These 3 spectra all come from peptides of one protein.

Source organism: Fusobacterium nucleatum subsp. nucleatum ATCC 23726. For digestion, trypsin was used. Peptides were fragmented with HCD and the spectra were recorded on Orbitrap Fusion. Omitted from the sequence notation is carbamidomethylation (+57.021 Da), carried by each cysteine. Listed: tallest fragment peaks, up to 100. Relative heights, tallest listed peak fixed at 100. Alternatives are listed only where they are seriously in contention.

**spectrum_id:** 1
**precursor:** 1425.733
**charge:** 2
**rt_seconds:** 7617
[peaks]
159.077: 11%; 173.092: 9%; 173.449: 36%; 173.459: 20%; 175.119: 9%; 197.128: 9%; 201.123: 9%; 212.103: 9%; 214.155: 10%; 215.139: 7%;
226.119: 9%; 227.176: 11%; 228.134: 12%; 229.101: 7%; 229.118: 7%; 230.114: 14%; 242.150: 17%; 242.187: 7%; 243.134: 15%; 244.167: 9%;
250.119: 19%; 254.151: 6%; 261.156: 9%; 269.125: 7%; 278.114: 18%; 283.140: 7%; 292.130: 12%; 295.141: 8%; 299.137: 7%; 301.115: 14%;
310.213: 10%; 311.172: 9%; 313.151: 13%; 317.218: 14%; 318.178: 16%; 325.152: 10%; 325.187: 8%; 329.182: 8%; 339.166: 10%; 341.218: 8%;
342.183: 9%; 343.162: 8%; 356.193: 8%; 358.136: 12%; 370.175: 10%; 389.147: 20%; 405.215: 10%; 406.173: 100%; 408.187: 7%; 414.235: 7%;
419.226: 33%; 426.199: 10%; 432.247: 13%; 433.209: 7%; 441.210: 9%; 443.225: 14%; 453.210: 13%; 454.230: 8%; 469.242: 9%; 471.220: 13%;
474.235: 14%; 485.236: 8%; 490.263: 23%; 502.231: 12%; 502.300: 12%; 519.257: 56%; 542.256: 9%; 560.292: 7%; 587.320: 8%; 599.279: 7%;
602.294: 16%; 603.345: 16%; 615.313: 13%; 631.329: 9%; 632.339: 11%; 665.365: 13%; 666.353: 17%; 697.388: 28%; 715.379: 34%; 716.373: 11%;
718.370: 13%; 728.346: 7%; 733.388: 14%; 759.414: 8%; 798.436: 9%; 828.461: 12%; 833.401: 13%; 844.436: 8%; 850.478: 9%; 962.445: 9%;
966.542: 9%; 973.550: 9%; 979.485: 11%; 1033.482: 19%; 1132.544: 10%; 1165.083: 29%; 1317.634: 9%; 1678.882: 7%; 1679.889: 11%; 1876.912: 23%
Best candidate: NYQLLTLKPMIFAANVAEDDLATGNK
Confidence: 0.90
Labelled peaks: {"261.156": "y(2)", "318.178": "y(3)", "419.226": "y(4)", "490.263": "y(5)", "603.345": "y(6)", "718.370": "y(7)", "833.401": "y(8)", "962.445": "y(9)", "1033.482": "y(10)", "1132.544": "y(11)", "1317.634": "y(13)", "1876.912": "y(18)", "278.114": "b(2)", "406.173": "b(3)", "519.257": "b(4)", "632.339": "b(5)", "733.388": "b(6)", "389.147": "b(3)-NH3", "502.231": "b(4)-NH3", "615.313": "b(5)-NH3", "715.379": "b(6)-H2O", "828.461": "b(7)-H2O", "250.119": "a(2)", "212.103": "internal-ATG-H2O", "230.114": "internal-ATG", "342.183": "internal-PMI", "356.193": "internal-AANV", "405.215": "internal-YQL", "560.292": "internal-PMIFA", "631.329": "internal-PMIFAA"}

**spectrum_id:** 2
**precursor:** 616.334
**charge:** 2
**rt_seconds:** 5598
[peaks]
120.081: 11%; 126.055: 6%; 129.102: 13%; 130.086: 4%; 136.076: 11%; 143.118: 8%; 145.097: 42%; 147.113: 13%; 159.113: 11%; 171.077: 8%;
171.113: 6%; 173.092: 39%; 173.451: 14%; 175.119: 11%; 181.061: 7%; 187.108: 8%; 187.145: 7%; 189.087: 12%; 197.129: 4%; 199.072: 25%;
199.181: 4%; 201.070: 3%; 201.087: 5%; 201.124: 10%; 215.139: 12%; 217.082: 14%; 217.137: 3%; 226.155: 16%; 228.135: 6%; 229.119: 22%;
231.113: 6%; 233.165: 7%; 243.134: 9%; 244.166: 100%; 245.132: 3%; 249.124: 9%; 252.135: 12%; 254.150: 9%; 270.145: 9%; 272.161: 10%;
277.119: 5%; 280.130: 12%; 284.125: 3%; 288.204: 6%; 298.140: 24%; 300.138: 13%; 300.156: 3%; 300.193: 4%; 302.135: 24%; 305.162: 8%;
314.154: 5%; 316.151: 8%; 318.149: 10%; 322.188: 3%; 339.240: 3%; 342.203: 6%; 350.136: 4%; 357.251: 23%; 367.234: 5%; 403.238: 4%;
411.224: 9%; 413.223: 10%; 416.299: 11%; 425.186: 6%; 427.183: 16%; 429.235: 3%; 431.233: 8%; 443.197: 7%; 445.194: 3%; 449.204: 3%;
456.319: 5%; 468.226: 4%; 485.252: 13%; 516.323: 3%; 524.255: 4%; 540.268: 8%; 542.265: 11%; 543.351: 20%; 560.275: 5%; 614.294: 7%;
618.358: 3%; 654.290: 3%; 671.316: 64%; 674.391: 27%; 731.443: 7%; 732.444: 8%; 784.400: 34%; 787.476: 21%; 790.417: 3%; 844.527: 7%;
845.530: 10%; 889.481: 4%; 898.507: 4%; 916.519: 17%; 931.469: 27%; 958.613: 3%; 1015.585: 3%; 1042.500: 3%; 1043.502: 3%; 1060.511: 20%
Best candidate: ESVELMSVLPK
Confidence: 0.99
Labelled peaks: {"147.113": "y(1)", "244.166": "y(2)", "357.251": "y(3)", "456.319": "y(4)", "543.351": "y(5)", "674.391": "y(6)", "787.476": "y(7)", "916.519": "y(8)", "1015.585": "y(9)", "217.082": "b(2)", "316.151": "b(3)", "445.194": "b(4)", "129.102": "y(1)-H2O", "130.086": "y(1)-NH3", "226.155": "y(2)-H2O", "339.240": "y(3)-H2O", "898.507": "y(8)-H2O", "199.072": "b(2)-H2O", "298.140": "b(3)-H2O", "427.183": "b(4)-H2O", "540.268": "b(5)-H2O", "189.087": "a(2)", "300.138": "internal-MSV-H2O", "300.193": "internal-SVL", "318.149": "internal-MSV", "342.203": "internal-VEL", "429.235": "internal-SVEL", "431.233": "internal-LMSV"}
Probable second peptide in the scan: TAEFIGEYFR [z=2] - b(2) 173.092, y(1) 175.119, b(3) 302.135, y(2) 322.188, b(4) 449.204, y(3) 485.252, y(4) 614.294, y(5) 671.316, y(6) 784.400, y(7) 931.469, y(8) 1060.511

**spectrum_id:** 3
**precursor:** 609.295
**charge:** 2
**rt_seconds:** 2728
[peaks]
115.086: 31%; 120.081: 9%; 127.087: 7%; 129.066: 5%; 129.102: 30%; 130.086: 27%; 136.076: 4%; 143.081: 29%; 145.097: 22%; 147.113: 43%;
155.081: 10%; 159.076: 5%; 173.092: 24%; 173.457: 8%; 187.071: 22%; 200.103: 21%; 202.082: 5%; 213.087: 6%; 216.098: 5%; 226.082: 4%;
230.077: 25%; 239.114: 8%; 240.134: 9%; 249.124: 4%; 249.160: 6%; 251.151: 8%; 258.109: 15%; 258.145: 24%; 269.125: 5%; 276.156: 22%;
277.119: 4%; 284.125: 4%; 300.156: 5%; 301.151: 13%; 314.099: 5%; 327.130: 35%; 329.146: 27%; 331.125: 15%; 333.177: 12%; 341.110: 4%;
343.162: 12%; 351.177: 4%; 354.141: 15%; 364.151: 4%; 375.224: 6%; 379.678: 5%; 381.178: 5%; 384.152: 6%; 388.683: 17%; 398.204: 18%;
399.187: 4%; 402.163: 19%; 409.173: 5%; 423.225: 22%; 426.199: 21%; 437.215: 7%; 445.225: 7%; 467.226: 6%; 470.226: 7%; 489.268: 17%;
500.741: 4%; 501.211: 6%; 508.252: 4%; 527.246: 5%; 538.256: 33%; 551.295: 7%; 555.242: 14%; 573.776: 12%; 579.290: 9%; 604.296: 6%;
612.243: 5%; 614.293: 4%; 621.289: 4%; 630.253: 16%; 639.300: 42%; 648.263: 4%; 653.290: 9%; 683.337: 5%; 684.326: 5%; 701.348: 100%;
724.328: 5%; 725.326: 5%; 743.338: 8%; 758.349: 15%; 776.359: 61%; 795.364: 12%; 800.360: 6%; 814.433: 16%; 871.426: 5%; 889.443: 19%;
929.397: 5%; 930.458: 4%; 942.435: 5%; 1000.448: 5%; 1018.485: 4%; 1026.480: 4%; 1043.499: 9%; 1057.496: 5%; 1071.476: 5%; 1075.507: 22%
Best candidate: AAGEIHTDFEK
Confidence: 0.99
Labelled peaks: {"147.113": "y(1)", "276.156": "y(2)", "423.225": "y(3)", "538.256": "y(4)", "639.300": "y(5)", "776.359": "y(6)", "388.683": "y(6)^2+", "889.443": "y(7)", "445.225": "y(7)^2+", "1018.485": "y(8)", "1075.507": "y(9)", "573.776": "y(10)^2+", "143.081": "b(2)", "200.103": "b(3)", "329.146": "b(4)", "579.290": "b(6)", "795.364": "b(8)", "942.435": "b(9)", "1071.476": "b(10)", "129.102": "y(1)-H2O", "130.086": "y(1)-NH3", "258.145": "y(2)-H2O", "621.289": "y(5)-H2O", "758.349": "y(6)-H2O", "379.678": "y(6)-H2O^2+", "871.426": "y(7)-H2O", "500.741": "y(8)-H2O^2+", "1057.496": "y(9)-H2O", "115.086": "a(2)", "301.151": "a(4)", "551.295": "a(6)", "129.066": "internal-AG", "159.076": "internal-GE-CO", "187.071": "internal-GE", "239.114": "internal-HT", "249.124": "internal-FE-CO", "251.151": "internal-IH", "258.109": "internal-AGE", "277.119": "internal-FE", "300.156": "internal-GEI", "354.141": "internal-HTD", "364.151": "internal-TDF", "437.215": "internal-GEIH", "467.226": "internal-IHTD", "501.211": "internal-HTDF", "120.081": "imm F"}

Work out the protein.
Ribosome-binding ATPase YchF (ychF, D5RB30).

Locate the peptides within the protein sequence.
ESVELMSVLPK (157-167), NYQLLTLKPMIFAANVAEDDLATGNK (193-218), AAGEIHTDFEK (305-315).

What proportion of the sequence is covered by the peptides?
Covered residues: 48/364 (13%).